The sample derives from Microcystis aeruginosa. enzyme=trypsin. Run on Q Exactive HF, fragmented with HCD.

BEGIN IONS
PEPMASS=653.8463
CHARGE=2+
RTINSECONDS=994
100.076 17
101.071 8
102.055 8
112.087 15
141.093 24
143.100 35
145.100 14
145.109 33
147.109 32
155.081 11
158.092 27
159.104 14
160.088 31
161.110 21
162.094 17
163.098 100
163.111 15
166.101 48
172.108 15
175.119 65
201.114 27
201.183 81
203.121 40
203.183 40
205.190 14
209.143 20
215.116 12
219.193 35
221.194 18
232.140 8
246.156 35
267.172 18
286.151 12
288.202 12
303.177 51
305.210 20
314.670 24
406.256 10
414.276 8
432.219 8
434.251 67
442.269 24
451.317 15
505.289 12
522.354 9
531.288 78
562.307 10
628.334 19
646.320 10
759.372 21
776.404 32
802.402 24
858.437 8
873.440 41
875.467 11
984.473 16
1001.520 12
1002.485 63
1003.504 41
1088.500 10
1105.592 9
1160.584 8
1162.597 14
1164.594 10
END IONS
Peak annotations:
- 175.119: y1+ +R
- 232.140: y2+ +G
- 303.177: y3+ +A
- 432.219: y4+ +E
- 531.288: y5+ +V
- 646.320: y6+ +D
- 802.402: y8+ +GV
- 873.440: y9+ +A
- 434.251: b1+ +(+304.21)-E
- 505.289: b2+ +A
- 562.307: b3+ +G
- 776.404: b5+ +VD
- 875.467: b6+ +V
- 158.092: y1-NH3+
- 215.116: y2-NH3+
- 286.151: y3-NH3+
- 406.256: a1+
- 102.055: Imm-E
- 112.087: Imm-R-NH3
- 305.210: intact tag
Interpretation: (+304.21)-EAGVDVEAGR
Probability: 0.99
Modified residues: an iTRAQ 8-plex tag on the N-terminus; Molecular formula: C47[13C]7H91N16[15N]O20; Error: -3.9 ppm; Explained intensity: 32%; Cleavages seen: 9 of 9; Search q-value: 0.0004; Protein's organism: Microcystis aeruginosa; Order not shown by the fragments: none